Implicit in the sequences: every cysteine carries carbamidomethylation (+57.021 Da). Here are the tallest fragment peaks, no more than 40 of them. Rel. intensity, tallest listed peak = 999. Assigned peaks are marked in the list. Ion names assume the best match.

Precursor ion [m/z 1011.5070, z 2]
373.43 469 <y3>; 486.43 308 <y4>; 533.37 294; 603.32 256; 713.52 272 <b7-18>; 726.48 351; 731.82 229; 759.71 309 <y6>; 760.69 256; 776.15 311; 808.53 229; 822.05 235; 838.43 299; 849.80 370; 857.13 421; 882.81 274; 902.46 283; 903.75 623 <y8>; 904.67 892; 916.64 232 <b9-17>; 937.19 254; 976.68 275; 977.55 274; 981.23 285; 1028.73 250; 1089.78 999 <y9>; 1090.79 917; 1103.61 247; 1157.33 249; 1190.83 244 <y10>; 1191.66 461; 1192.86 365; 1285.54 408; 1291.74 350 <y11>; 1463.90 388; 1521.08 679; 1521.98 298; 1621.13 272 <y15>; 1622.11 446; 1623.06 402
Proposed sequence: TNWTGGNTTWGSSWLLLK
Assignment confidence: 99%
Calculated mass: 2021.0007 Da | Mass error: -0.6 ppm | Intensity explained: 27% | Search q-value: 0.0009 | Neutral mass: 2020.999 Da | Termini: one end was not made by the enzyme | Stretches of unproven order: T1-W3, T4-N7, G11-S12, S13-W14, L16-K18

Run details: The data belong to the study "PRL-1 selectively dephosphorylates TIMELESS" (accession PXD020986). In terms of species, the sample is from Drosophila melanogaster. Sample details: strain: S2; material: cells, immunoprecipitated gel band. Proteolysis was carried out with trypsin. Setup: LTQ Orbitrap Elite, CID. Fragments were measured at unit resolution, so match them within 0.5 m/z.